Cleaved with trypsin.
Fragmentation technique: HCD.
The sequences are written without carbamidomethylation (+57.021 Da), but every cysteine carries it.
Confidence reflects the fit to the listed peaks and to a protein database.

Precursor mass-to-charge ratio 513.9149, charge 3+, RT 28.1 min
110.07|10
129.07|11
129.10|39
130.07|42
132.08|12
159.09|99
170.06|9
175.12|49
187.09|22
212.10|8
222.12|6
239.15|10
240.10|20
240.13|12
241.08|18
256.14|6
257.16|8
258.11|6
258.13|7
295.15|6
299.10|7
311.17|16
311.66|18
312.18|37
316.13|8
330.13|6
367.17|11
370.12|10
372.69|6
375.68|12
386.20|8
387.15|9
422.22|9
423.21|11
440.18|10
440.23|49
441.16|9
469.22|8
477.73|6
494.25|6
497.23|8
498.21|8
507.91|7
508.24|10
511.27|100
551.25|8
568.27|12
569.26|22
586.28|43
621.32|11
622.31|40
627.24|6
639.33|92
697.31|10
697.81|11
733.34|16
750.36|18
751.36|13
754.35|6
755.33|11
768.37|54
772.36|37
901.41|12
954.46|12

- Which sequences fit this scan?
  1. KQEEAWEQAQHR (99%)

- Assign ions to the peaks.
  [(110.07, "imm(H)"), (159.09, "imm(W)"), (175.12, "y1"), (239.15, "b2-H2O"), (240.10, "int(QE-H2O)"), (240.13, "b2-NH3"), (256.14, "y4++"), (257.16, "b2"), (258.11, "int(QE)"), (258.13, "b4++"), (295.15, "y2-NH3"), (311.66, "y5-NH3++"), (312.18, "y2"), (316.13, "int(WE)"), (330.13, "int(EEA)"), (375.68, "y6-H2O++"), (386.20, "b3"), (387.15, "int(QEE)"), (422.22, "y3-H2O"), (423.21, "y3-NH3"), (440.23, "y3"), (469.22, "y7-NH3++"), (477.73, "y7++"), (494.25, "y4-NH3"), (497.23, "b4-H2O"), (507.91, "precursor-H2O+++"), (508.24, "precursor-NH3+++"), (511.27, "y4"), (568.27, "b5-H2O"), (569.26, "b5-NH3"), (586.28, "b5"), (622.31, "y5-NH3"), (639.33, "y5"), (697.31, "y11-H2O++"), (697.81, "y11-NH3++"), (750.36, "y6-H2O"), (754.35, "b6-H2O"), (768.37, "y6"), (772.36, "b6"), (901.41, "b7"), (954.46, "y7")]

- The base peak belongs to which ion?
  m/z 511.27, ion y4, the last 4 residues (AQHR), charge 1+.

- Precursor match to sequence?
  A theoretical m/z of 513.9148 puts the error at +0.2 ppm.

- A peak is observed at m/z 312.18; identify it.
  You are looking at y2 at m/z 312.18, which corresponds to the last 2 residues (HR), charge 1+.

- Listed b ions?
  b2, b3, b4, b5, b6 and b7.